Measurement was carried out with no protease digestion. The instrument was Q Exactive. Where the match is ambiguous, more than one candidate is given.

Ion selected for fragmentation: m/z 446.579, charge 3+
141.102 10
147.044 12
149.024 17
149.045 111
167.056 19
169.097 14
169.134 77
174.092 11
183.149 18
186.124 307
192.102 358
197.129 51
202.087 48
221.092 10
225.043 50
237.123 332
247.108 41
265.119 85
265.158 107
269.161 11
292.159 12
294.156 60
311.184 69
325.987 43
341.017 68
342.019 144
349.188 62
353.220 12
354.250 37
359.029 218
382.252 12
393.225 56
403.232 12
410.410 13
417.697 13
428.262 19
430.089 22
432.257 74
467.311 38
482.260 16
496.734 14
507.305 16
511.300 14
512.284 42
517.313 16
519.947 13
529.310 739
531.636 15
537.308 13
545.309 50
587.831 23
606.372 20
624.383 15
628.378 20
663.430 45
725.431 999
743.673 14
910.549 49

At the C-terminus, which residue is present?
Threonine, written T.

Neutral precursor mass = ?
With 1.00728 as the proton mass, (m/z − 1.00728) × 3 = 1336.715 Da.

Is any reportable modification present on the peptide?
No, there is none to report.

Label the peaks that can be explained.
y7 at 725.43, y5 at 529.31, a2 at 237.12, internal GK at 186.12, y5^2 at 265.16, b2 at 265.12, internal PV-CO at 169.13, y4 at 432.26, internal PGR at 311.18, internal YGK at 349.19, internal PV at 197.13, y9 at 910.55, y5-NH3 at 512.28, b2-H2O at 247.11, y11^2 at 587.83, internal PVPGRV at 606.37, y6 at 628.38, internal PVPGR at 507.31, y5-H2O at 511.30, y10^2 at 537.31, internal YG at 221.09

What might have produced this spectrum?
YTYGKPVPGRVT, probability 99%

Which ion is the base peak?
Identity of m/z 725.431: y7 - the last 7 residues (PVPGRVT), charge 1+.

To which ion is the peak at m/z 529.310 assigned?
Assignment for m/z 529.310: y5, i.e. the last 5 residues (PGRVT), charge 1+.

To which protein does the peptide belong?
Alpha-2-macroglobulin (A2M, Q7SIH1, Bos taurus), residues 254 to 265.